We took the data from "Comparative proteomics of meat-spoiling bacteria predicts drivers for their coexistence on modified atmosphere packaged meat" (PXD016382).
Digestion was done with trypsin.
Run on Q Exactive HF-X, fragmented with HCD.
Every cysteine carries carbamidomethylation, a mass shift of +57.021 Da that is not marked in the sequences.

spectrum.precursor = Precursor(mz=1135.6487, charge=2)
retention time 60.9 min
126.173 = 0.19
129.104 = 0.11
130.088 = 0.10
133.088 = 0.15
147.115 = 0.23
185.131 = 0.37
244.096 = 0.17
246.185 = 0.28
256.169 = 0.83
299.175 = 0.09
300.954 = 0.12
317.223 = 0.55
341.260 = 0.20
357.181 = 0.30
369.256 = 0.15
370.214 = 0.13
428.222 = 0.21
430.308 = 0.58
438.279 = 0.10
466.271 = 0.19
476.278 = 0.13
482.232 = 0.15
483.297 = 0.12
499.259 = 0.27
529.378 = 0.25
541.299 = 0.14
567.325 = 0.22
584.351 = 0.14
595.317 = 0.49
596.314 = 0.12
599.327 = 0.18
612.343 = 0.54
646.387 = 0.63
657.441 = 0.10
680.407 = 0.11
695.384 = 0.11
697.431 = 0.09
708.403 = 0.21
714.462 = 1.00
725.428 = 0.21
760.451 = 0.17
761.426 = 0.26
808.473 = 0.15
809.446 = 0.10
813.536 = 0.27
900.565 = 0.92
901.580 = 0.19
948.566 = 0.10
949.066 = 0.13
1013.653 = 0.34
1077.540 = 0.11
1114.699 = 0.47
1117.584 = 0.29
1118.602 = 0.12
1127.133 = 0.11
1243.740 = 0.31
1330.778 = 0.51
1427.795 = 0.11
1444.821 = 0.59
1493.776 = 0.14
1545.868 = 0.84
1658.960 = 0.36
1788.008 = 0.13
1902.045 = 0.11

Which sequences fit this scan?
IAALNELTNSETLSVGQVLAVK (very strong)

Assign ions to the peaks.
ion	m/z
y1-H2O+	129.104
y1-NH3+	130.088
y1+	147.115
b2+	185.131
int NE	244.096
y2+	246.185
b3+	256.169
int ALN	299.175
y3+	317.223
a4+	341.260
int LNE	357.181
b4+	369.256
int AALN	370.214
int ALNE	428.222
y4+	430.308
b5-NH3+	466.271
b5+	483.297
y5+	529.378
a6+	584.351
b6-NH3+	595.317
b6+	612.343
y6+	657.441
y7-NH3+	697.431
b7-NH3+	708.403
y7+	714.462
b7+	725.428
b8-H2O+	808.473
b8-NH3+	809.446
y8+	813.536
y9+	900.565
y10+	1013.653
y11+	1114.699
parent-NH3++	1127.133
y12+	1243.740
y13+	1330.778
y14-NH3+	1427.795
y14+	1444.821
y15+	1545.868
y16+	1658.960
y17+	1788.008
y18+	1902.045